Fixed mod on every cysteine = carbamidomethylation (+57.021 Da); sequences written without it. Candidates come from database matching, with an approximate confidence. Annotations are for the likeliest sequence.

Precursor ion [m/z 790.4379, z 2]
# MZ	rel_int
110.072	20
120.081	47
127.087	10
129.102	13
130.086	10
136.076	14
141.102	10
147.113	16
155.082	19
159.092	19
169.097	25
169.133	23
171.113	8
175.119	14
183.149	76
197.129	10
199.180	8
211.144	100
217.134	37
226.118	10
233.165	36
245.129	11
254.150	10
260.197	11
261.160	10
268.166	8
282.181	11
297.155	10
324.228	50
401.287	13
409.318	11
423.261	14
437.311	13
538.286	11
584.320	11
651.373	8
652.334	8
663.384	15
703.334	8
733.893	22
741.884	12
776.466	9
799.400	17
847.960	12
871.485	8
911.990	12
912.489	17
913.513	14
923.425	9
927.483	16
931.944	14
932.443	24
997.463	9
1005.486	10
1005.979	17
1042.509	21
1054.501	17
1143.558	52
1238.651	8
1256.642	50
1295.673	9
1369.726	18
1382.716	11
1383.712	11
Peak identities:
| m/z | ion |
|---|---|
| 147.113 | y1 +K |
| 260.197 | y2 +I |
| 423.261 | y3 +Y |
| 538.286 | y4 +D |
| 651.373 | y5 +I |
| 927.483 | y7 +FE |
| 1042.509 | y8 +D |
| 1143.558 | y9 +T |
| 1256.642 | y10 +L |
| 1369.726 | y11 +I |
| 733.893 | y12(2+) +P |
| 211.144 | b2 +LP |
| 324.228 | b3 +I |
| 437.311 | b4 +L |
| 129.102 | y1-H2O |
| 130.086 | y1-NH3 |
| 183.149 | a2 |
| 409.318 | a4 |
| 120.081 | F immonium |
| 136.076 | Y immonium |
Plausible peptides:
1. LPILTDFEIDYIK: 99%
Chemical formula: C76H118N14O22 | Calculated mass: 1578.8545 Da | Mass error: +4.3 ppm | Intensity explained: 49%

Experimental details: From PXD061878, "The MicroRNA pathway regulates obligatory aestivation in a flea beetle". Derived from Psylliodes chrysocephalus. Experimental condition: material: whole body, adult females (pool of 4). The proteins underwent trypsin digestion. Instrument: Q Exactive; fragmentation: HCD.